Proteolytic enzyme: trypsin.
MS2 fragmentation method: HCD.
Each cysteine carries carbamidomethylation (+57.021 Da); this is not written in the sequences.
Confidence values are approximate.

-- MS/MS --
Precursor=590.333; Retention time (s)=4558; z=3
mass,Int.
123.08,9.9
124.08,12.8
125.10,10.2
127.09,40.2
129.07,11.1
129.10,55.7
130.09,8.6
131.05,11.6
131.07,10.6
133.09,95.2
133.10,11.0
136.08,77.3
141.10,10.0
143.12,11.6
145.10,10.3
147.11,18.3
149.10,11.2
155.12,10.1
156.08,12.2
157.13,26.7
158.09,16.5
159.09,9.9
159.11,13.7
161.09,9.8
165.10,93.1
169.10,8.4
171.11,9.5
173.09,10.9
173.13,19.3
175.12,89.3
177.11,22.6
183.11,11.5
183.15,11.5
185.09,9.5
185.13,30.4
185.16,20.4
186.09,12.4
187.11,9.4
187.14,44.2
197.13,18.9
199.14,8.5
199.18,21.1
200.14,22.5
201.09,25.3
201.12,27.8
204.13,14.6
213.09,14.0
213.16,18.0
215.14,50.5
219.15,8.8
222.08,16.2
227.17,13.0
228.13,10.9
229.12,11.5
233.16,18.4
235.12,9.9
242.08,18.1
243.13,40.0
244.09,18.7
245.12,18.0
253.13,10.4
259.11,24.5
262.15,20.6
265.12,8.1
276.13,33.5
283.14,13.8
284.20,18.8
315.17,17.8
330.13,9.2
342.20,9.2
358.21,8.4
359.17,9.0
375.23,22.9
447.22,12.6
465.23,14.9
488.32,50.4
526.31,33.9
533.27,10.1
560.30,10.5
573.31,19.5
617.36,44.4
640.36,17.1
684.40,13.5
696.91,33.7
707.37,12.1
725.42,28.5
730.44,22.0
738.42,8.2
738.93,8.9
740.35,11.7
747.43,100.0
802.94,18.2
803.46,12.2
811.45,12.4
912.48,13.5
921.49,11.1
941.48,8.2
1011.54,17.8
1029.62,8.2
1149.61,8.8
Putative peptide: FQTLIDLSVIEILSR, carrying a sodium ion in place of a proton (+21.982 Da) at an undetermined site (90%)
Precursor neutral mass: 1767.977 Da
Peaks accounted for:
ion	m/z
y1+	175.12
y2+	262.15
y3+	375.23
y4+	488.32
y5+	617.36
y6+	730.44
y9+	1029.62
y11++	640.36
y12++	696.91
y13++	747.43
y14++	811.45
b2+	276.13
b6+	740.35
y1-NH3+	158.09
y2-NH3+	245.12
y3-NH3+	358.21
y10-NH3+	1149.61
y13-H2O++	738.42
y13-NH3++	738.93
y14-NH3++	802.94
b2-NH3+	259.11
b3-H2O+	359.17
internal VIE	342.20
internal TLID(na)	465.23